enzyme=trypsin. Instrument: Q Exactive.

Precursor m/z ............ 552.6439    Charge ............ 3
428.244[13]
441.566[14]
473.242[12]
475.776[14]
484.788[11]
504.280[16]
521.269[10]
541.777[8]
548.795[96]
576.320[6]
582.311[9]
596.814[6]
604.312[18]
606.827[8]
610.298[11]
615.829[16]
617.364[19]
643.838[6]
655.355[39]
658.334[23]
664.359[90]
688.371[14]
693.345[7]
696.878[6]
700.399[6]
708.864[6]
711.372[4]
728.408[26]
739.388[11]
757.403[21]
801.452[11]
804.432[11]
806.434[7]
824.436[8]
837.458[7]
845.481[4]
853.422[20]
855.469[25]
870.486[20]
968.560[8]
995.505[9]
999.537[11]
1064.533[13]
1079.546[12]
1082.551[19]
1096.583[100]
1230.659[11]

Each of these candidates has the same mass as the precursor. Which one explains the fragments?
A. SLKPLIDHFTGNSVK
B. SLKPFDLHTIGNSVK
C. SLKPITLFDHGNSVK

B fits best. Matched b and y ions: 5 for A, 12 for B and 5 for C.

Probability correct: 99%
Annotation: y5 = 504.280, y6 = 617.364, y8 = 855.469, y8 2+ = 428.244, y9 = 968.560, y9 2+ = 484.788, y11 = 1230.659, y11 2+ = 615.829, y12 2+ = 664.359, y13 2+ = 728.408, b6 = 688.371, b7 = 801.452, y7-H2O = 700.399, y8-H2O = 837.458, y9-H2O 2+ = 475.776, y11-H2O 2+ = 606.827, y12-H2O 2+ = 655.355, b13-H2O 2+ = 696.878, internal PFDL = 473.242, internal PFDLH = 610.298
Another precursor seems to contribute: AGGFPEPEIVHYNPK (3+, m/z 552.28): y5 = 658.334, y6 = 757.403, y7 = 870.486, y8 = 999.537, y9 = 1096.583